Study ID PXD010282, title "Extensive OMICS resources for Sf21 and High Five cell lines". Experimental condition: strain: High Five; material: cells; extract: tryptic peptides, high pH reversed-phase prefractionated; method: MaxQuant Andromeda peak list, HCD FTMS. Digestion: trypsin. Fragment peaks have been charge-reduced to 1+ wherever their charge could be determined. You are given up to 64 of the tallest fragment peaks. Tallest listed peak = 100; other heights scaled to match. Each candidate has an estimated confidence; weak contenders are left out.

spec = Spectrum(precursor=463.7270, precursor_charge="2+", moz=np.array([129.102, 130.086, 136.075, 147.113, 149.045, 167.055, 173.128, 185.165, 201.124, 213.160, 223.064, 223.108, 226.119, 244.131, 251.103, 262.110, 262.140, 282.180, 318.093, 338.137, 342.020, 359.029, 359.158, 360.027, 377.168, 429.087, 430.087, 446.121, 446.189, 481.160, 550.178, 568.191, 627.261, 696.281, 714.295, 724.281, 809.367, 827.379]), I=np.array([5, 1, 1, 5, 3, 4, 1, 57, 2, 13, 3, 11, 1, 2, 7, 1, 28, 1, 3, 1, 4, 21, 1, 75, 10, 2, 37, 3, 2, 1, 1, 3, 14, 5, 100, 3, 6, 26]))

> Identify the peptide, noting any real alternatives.
VLSYSDDK [secure, 99%]

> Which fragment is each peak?
m/z 147.113: y1
m/z 262.140: y2
m/z 377.168: y3
m/z 627.261: y5
m/z 714.295: y6
m/z 827.379: y7
m/z 213.160: b2
m/z 129.102: y1-H2O
m/z 130.086: y1-NH3
m/z 244.131: y2-H2O
m/z 359.158: y3-H2O
m/z 446.189: y4-H2O
m/z 696.281: y6-H2O
m/z 809.367: y7-H2O
m/z 282.180: b3-H2O
m/z 185.165: a2
m/z 173.128: int LS-CO
m/z 201.124: int LS
m/z 223.108: int SY-CO
m/z 251.103: int SY
m/z 318.093: int SDD
m/z 338.137: int SYS
m/z 481.160: int YSDD
m/z 136.075: imm. Y